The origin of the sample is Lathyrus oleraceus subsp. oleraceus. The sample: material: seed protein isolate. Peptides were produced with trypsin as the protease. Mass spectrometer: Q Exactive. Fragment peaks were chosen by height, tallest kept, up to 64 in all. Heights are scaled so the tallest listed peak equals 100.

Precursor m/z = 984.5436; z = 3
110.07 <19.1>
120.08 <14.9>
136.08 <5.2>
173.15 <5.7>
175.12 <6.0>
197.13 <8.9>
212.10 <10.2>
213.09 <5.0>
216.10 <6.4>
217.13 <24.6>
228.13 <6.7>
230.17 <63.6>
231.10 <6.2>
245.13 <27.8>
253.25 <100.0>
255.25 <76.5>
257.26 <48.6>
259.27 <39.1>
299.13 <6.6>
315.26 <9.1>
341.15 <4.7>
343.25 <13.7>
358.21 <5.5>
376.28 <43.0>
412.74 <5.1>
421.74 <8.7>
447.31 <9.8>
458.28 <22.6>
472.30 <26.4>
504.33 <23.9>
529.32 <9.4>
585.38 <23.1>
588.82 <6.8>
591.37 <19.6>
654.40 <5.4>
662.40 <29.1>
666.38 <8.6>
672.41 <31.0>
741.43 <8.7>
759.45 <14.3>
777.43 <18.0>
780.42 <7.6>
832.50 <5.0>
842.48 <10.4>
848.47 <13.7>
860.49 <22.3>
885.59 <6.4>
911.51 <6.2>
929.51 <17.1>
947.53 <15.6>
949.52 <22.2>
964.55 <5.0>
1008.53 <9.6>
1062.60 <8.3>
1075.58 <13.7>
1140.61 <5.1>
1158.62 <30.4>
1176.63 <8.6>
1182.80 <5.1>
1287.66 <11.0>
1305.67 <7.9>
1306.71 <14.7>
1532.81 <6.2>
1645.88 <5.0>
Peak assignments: y1 = 376.28, y2 = 447.31, y3 = 504.33, y4 = 591.37, y5 = 662.40, y6 = 777.43, y7 = 848.47, y8 = 949.52, y9 = 1062.60, y20(2+) = 1140.61, b1 = 343.25, b2 = 472.30, b3 = 585.38, b4 = 672.41, b5 = 759.45, b6 = 860.49, b7 = 947.53, b8 = 1075.58, b9 = 1176.63, b10 = 1305.67, b13 = 1645.88, b4-H2O = 654.40, b5-H2O = 741.43, b6-H2O = 842.48, b7-H2O = 929.51, b9-H2O = 1158.62, b10-H2O = 1287.66, a1 = 315.26, a6 = 832.50, int. TE-H2O = 213.09, int. SQ = 216.10, int. PF-CO = 217.13, int. IN = 228.13, int. TE = 231.10, int. PF = 245.13, int. LPF = 358.21, imm. F = 120.08, tag ion = 230.17
Putative peptide: [TMT6plex]-IELSSTSQTEINLPFITADASGAK[TMT6plex] - very strong
Formula: C124[13C]8H217N29[15N]2O44
Monoisotopic mass: 2950.5905 Da
Mass error: +6.3 ppm
Matched intensity: 58%
Bond coverage: 20 of 23
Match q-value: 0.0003